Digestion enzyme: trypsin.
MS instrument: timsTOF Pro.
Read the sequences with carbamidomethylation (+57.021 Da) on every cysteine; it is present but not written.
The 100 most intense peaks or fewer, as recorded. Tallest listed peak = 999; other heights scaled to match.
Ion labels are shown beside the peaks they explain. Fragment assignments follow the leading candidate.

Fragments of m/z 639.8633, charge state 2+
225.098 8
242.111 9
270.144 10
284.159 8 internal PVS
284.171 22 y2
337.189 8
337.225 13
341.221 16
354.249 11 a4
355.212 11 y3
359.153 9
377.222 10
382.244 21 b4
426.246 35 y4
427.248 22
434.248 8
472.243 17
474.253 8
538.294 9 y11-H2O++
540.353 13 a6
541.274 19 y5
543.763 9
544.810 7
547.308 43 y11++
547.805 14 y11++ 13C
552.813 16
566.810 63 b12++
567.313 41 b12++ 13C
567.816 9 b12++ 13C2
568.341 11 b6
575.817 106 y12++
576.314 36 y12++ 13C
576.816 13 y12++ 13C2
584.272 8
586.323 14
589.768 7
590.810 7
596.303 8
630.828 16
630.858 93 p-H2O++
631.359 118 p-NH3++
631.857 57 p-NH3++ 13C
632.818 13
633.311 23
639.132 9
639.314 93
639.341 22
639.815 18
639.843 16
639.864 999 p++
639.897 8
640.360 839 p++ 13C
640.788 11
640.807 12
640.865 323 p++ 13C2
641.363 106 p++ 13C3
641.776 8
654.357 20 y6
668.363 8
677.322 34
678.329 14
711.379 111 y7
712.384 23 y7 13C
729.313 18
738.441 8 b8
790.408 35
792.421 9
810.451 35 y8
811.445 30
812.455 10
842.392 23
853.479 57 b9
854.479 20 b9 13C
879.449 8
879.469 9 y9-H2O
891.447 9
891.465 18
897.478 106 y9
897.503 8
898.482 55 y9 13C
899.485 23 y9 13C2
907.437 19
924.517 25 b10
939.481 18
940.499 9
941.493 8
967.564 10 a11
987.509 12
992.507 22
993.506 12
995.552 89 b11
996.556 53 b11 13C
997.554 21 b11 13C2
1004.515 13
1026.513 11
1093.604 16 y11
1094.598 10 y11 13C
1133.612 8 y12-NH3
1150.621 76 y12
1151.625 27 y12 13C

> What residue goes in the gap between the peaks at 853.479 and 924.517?
Here the gap is 71.038, a match for alanine (A) with its residue mass of 71.037.

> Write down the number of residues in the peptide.
Length: 13 residues.

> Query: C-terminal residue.
K (lysine).

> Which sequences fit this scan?
KGPVSVGIDAAHK
Conf.: very strong
Could also be: -

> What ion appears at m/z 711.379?
m/z 711.379 corresponds to y7, i.e. the last 7 residues (GIDAAHK), charge 1+.